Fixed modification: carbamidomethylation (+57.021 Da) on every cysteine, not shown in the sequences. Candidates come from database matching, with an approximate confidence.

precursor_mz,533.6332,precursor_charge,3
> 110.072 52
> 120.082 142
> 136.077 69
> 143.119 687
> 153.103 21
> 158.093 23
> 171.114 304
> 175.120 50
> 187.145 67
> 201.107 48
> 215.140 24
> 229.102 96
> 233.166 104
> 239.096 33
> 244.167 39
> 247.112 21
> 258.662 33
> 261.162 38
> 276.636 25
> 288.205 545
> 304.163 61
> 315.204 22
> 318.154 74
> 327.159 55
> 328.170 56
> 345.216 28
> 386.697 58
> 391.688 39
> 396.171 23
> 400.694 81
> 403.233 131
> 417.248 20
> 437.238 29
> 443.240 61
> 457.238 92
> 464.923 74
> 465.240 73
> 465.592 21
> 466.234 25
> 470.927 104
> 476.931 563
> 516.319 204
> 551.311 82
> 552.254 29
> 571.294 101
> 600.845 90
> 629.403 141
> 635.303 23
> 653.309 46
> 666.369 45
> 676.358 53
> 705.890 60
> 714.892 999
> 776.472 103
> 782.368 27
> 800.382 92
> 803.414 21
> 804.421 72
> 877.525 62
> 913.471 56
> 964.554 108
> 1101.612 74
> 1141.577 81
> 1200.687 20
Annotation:
| m/z | ion |
|---|---|
| 175.120 | y1 |
| 288.205 | y2 |
| 403.233 | y3 |
| 516.319 | y4 |
| 258.662 | y4^2 |
| 629.403 | y5 |
| 315.204 | y5^2 |
| 776.472 | y6 |
| 877.525 | y7 |
| 964.554 | y8 |
| 1101.612 | y9 |
| 551.311 | y9^2 |
| 1200.687 | y10 |
| 600.845 | y10^2 |
| 666.369 | y11^2 |
| 714.892 | y12^2 |
| 476.931 | y12^3 |
| 171.114 | b2 |
| 158.093 | y1-NH3 |
| 705.890 | y12-H2O^2 |
| 153.103 | b2-H2O |
| 143.119 | a2 |
| 201.107 | internal-PM-CO |
| 229.102 | internal-PM |
| 233.166 | internal-FL-CO |
| 261.162 | internal-FL |
| 328.170 | internal-VPM |
| 653.309 | internal-PMVHST |
| 110.072 | H immonium |
| 120.082 | F immonium |
Suggested sequence: AVPMVHSTFLIDLR (very strong, 99%)
Modified residues: none
Formula: C73H119N19O19S
Backbone bonds with an ion: 12 of 13
From protein: Procollagen galactosyltransferase 1 (COLGALT1, Q8NBJ5)
Residues: 230-243
Protein's organism: Homo sapiens
Observed mass: 1597.878 Da

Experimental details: Source species: Homo sapiens. Spectra were acquired by HCD fragmentation.